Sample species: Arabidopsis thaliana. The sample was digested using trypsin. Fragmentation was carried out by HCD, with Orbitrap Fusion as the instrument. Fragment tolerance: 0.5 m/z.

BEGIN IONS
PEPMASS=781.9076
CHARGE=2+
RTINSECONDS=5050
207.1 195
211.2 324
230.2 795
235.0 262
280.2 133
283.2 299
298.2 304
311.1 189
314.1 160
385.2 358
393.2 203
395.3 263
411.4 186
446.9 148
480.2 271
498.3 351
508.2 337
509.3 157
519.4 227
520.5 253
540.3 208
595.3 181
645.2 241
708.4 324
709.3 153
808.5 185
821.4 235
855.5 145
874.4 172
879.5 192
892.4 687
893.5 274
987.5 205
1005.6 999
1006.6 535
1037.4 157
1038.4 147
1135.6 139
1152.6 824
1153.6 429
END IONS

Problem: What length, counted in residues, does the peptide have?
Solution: Its length is 15 residues.

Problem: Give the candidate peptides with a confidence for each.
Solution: SPLPIPTDAIFYAGT (99%)

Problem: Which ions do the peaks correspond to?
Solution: [(1005.6, "b10+"), (1152.6, "b11+"), (892.4, "b9+"), (1006.6, "b10+ isotope"), (1153.6, "b11+ isotope"), (508.2, "b5+"), (298.2, "b3+"), (893.5, "b9+ isotope"), (480.2, "a5+"), (395.3, "b4+"), (821.4, "b8+"), (540.3, "y5-H2O+"), (987.5, "b10-H2O+"), (393.2, "y4-H2O+"), (411.4, "y4+"), (874.4, "b9-H2O+"), (1037.4, "y10-H2O+"), (280.2, "b3-H2O+")]

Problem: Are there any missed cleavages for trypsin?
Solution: The peptide contains none.

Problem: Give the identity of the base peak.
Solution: At m/z 1005.6: b10+, corresponding to the first 10 residues (SPLPIPTDAI), charge 1+.

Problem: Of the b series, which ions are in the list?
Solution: b3, b4, b5, b8, b9, b10 and b11.

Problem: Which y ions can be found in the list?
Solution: y4.